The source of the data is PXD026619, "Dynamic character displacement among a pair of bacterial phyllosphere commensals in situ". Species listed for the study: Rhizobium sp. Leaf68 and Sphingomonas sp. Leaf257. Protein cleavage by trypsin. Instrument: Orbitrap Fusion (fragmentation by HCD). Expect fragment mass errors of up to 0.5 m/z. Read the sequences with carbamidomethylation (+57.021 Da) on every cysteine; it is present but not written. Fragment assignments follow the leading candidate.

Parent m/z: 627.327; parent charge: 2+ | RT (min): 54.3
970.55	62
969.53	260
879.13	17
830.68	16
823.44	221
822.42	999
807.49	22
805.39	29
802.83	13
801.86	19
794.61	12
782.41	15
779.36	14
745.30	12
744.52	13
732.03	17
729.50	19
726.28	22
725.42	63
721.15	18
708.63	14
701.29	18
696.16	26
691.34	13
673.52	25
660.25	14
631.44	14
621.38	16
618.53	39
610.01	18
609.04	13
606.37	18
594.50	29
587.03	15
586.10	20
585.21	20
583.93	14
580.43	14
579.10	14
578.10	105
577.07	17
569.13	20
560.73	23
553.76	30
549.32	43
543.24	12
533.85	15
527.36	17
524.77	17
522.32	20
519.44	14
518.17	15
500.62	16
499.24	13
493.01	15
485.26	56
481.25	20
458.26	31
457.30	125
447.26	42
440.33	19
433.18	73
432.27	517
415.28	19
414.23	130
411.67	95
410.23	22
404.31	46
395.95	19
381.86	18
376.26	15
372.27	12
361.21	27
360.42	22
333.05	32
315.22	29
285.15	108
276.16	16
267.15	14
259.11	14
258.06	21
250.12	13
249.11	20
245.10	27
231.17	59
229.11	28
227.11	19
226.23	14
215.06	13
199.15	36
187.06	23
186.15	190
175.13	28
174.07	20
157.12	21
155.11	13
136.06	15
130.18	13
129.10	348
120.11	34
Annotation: y7 at 822.42 | b4 at 432.27 | a2 at 129.10 | y8 at 969.53 | y7 iso1 at 823.44 | b4-H2O at 414.23 | b3 at 285.15 | y10²⁺ or y5 at 578.10 | y7²⁺ at 411.67 | b4 iso1 at 433.18 | y6 at 725.42 | y8 iso1 at 970.55 | y8²⁺ at 485.26 | a4 at 404.31 | y9²⁺ at 549.32 | y4 at 447.26 | precursor-H2O²⁺ at 618.53 | imm F at 120.11 | y7-NH3 at 805.39 | y1 at 175.13 | y2-NH3 at 245.10 | b7 at 807.49 | y6 iso1 at 726.28
Suggested sequence: VGKFPFMANSR [high]
Modified residues: none
Molecular formula: C57H88N16O14S
Share of listed intensity explained: 66%
Bonds covered: 6 of 10
Observed mass: 1252.639 Da
Order not shown by the fragments: V1-G2, F6-M7, A8-S10